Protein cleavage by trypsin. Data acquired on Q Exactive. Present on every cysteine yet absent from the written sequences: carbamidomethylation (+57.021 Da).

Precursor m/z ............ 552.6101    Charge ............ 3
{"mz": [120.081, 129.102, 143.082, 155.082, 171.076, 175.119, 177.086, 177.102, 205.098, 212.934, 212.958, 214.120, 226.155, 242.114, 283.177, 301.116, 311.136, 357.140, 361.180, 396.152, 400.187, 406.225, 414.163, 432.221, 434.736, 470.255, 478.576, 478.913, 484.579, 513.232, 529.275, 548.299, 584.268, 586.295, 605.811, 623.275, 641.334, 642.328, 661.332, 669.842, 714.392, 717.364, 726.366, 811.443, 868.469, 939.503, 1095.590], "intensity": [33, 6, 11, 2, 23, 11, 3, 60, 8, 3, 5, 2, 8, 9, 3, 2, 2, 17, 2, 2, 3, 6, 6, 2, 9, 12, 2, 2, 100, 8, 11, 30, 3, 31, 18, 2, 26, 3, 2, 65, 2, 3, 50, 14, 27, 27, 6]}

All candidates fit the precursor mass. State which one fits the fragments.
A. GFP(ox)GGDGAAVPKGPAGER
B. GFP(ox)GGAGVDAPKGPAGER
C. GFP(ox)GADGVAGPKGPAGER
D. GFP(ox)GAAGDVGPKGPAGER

The answer is GFP(ox)GADGVAGPKGPAGER, option C.

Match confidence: 90%
Peaks accounted for: y1 at 175.119; y3 at 361.180; y4 at 432.221; y5 at 529.275; y6 at 586.295; y7 at 714.392; y8 at 811.443; y8^2+ at 406.225; y9 at 868.469; y9^2+ at 434.736; y10 at 939.503; y10^2+ at 470.255; y12 at 1095.590; y12^2+ at 548.299; y13^2+ at 605.811; y14^2+ at 641.334; y15^2+ at 669.842; y16^2+ at 726.366; y16^3+ at 484.579; b2 at 205.098; y15-NH3^2+ at 661.332; y16-H2O^2+ at 717.364; a2 at 177.102; internal P(ox)G-CO at 143.082; internal GP at 155.082; internal P(ox)G at 171.076; internal PK at 226.155; internal P(ox)GA at 242.114; internal GPK at 283.177; internal GADG at 301.116; internal P(ox)GAD at 357.140; internal P(ox)GADG at 414.163; internal P(ox)GADGV at 513.232; immonium F at 120.081